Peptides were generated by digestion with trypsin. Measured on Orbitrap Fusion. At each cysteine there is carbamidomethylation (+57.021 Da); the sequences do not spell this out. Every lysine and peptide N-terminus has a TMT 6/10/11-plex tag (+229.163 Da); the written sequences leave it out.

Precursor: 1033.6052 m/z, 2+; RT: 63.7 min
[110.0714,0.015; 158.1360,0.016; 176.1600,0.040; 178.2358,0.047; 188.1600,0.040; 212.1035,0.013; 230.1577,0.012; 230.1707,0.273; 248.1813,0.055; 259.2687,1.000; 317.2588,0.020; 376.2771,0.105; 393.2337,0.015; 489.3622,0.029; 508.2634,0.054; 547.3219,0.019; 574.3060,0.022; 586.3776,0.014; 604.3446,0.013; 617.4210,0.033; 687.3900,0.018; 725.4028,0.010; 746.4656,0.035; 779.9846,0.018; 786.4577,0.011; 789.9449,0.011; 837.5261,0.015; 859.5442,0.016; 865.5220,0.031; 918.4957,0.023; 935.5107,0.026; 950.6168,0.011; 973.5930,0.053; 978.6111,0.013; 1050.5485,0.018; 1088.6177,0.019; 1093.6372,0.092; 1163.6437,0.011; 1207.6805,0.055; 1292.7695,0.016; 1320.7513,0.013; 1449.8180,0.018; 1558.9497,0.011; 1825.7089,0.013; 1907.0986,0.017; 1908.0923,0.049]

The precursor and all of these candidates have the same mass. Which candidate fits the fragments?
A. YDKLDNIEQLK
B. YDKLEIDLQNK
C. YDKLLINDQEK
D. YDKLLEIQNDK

Candidate A: YDKLDNIEQLK. Matching the b and y ions to the spectrum gives 20 for A, 8 for B, 8 for C and 8 for D.

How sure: 0.99
Matched peaks:
- 230.1707: whole tag
- 376.2771: y1
- 1093.6372: b5
- 1207.6805: b6
- 508.2634: b2
- 973.5930: y6
- 746.4656: y4
- 617.4210: y3
- 865.5220: b3
- 489.3622: y2
- 1088.6177: y7
- 547.3219: b5^2+
- 779.9846: y9^2+
- 1449.8180: b8
- 859.5442: y5
- 1292.7695: a7
- 393.2337: b1
- 837.5261: a3
- 586.3776: DKL internal
- 1320.7513: b7
- 604.3446: b6^2+
- 978.6111: b4
- 1558.9497: y9
- 950.6168: a4
- 725.4028: b8^2+